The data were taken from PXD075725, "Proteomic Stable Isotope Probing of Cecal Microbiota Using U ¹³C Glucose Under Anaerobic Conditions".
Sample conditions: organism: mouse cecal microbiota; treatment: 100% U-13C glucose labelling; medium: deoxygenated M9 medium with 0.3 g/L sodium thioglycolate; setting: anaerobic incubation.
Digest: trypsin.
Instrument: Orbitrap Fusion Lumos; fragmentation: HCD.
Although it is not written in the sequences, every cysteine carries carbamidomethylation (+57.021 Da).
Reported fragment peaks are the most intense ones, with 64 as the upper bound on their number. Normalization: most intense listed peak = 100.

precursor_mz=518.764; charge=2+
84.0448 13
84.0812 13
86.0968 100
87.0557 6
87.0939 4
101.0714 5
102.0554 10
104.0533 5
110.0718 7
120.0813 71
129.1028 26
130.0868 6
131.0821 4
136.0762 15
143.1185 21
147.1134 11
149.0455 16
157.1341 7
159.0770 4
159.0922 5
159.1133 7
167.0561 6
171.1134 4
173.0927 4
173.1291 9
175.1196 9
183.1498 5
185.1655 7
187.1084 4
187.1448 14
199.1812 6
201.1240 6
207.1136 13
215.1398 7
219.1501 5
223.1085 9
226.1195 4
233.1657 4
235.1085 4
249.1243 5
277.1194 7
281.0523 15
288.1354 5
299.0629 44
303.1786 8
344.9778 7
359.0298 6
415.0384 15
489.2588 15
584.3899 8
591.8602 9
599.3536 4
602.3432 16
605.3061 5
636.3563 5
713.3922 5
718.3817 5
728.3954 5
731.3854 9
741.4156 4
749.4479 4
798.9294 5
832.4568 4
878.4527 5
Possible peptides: {"ASFELWGAR": "99%"}
Modified residues: none
Formula: C48H69N13O13
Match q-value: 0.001
Measured neutral mass: 1035.513 Da
Order taken from the database: A1-S2, G7-A8
Fragment assignments: 84.04 imm(E-H2O); 86.10 imm(L/I); 102.06 imm(E); 120.08 imm(F); 131.08 a2; 159.08 b2; 159.09 imm(W); 175.12 y1; 288.14 b3-H2O; 303.18 y3; 489.26 y4; 602.34 y5; 731.39 y6; 878.45 y7